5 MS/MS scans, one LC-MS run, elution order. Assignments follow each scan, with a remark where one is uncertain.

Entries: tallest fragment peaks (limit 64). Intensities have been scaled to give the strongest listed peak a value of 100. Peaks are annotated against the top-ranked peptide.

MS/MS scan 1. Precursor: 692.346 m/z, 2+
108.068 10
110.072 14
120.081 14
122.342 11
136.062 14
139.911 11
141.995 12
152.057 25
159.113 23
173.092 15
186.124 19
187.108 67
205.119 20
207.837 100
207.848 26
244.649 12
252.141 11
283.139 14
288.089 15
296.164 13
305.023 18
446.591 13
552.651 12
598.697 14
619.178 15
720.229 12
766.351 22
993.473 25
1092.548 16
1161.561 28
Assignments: y2 +VS 205.119, b2 +AT 173.092, b9 766.351, b11 +IN 993.473, b12 +V 1092.548, y2-H2O 187.108, b13-H2O 1161.561, imm H 110.072
Match: ATDGGAHGVINVSVS - fairly confident
PTMs: none
Formula: C57H94N18O22
Monoisotopic mass: 1382.6790 Da
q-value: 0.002
Measured neutral mass: 1382.677 Da

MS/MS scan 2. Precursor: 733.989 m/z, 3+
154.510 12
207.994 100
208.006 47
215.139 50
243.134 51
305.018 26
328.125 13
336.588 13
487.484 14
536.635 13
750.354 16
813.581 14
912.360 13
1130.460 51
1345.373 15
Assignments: y3 +HGD 328.125, y8 912.360, y10 +FA 1130.460, b2 +IE 243.134, a2 215.139
Match: IEEELGDNAVFAGENFHHGD - tentative
Measured neutral mass: 2198.945 Da

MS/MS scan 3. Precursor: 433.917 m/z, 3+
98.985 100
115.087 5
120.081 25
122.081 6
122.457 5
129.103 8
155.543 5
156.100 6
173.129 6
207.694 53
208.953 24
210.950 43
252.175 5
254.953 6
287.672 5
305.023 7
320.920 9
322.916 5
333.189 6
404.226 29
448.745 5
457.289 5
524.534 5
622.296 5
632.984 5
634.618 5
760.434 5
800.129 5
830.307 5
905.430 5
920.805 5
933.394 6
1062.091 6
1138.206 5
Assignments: y3 +ASR 333.189, y4 +A 404.226, y8 760.434
Match: GANAILGVSLAASR - tentative
Measured neutral mass: 1298.729 Da

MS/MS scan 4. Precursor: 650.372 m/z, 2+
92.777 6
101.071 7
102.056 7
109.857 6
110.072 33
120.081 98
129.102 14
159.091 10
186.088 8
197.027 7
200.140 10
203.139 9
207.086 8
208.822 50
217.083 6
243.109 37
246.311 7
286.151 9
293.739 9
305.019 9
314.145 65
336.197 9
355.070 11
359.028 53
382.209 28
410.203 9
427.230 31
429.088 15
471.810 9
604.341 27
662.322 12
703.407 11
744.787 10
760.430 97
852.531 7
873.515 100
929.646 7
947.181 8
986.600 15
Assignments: y6 604.341, y7 +V 703.407, y8 +G 760.430, y9 +L 873.515, y10 +I 986.600, b3 +GAN 243.109, b4 +A 314.145, b5 +I 427.230, b5-NH3 410.203, a2 101.071, a4 286.151, internal AN 186.088
Match: GANAILGVSLAASR - fairly confident
PTMs: none
Formula: C55H98N18O18
Monoisotopic mass: 1298.7306 Da
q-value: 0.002
Measured neutral mass: 1298.729 Da

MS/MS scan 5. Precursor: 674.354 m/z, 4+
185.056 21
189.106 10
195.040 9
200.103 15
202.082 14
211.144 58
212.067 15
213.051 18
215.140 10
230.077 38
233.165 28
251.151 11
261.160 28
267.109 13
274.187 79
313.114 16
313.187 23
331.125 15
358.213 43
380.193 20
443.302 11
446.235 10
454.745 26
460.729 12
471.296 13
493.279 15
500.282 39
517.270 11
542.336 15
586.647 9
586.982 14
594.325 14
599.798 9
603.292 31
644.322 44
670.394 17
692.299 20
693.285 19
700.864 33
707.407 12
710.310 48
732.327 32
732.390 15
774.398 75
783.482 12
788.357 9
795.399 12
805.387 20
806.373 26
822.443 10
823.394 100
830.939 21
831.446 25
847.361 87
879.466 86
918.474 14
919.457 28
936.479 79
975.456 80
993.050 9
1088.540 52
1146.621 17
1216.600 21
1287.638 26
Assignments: y2 +VR 274.187, y4 +PE 500.282, y5 +C 603.292, y6 +E 732.327, y7 +D 847.361, y8 +K 975.456, y9 +L 1088.540, y10 +Q 1216.600, y11 +A 1287.638, y11 2+ 644.322, y12 2+ +L 700.864, y13 2+ +F 774.398, y14 2+ +L 830.939, y15 2+ +P 879.466, y15 3+ 586.647, b2 +DN 230.077, b3 +T 331.125, b6 +IEH 710.310, b7 +L 823.394, b8 +L 936.479, b9 2+ +P 517.270, b10 +L 1146.621, y10-H2O 2+ 599.798, b2-H2O 212.067, b2-NH3 213.051, b3-H2O 313.114, b6-H2O 692.299, b6-NH3 693.285, b7-H2O 805.387, b7-NH3 806.373, b8-H2O 918.474, b8-NH3 919.457, a2 202.082, a7 795.399, internal AQ 200.103, internal LP 211.144, internal TI 215.140, internal LF-CO 233.165, internal HL 251.151, internal LF 261.160, internal EH 267.109, internal LAQ 313.187, internal PLF 358.213, internal IEH 380.193, internal LPLF 471.296, internal IEHL 493.279, internal PLFLA 542.336, internal PLFLAQ 670.394, y15 3+ M+1 586.982, y14 2+ M+1 831.446
Match: DNTIEHLLPLFLAQLKDECPEVR as its M+1 isotope - confident
PTMs: none
Formula: C120H193N31O37S
Monoisotopic mass: 2692.3894 Da
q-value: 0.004
Measured neutral mass: 2693.387 Da (M+1 peak)

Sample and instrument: The sample under study is from Mus musculus. The study identifies protein targets of sphingosine-like anti-cancer compounds (SH-BC-893, FTY720, sphingosine), finding the PP2A scaffold PPP2R1A and several importins. This run belongs to the crosslinking experiments: recombinant PPP2R1A was UV-crosslinked to the photoactivatable probe 893-diazirine and digested with trypsin to map the crosslinked residues. Experimental condition: material: recombinant PPP2R1A protein; treatment: 893-diazirine UV crosslinking; dose: 10 µM probe. Digestion of the proteins employed trypsin. Mass spectrometer: Q Exactive HF. Fragmentation method: HCD.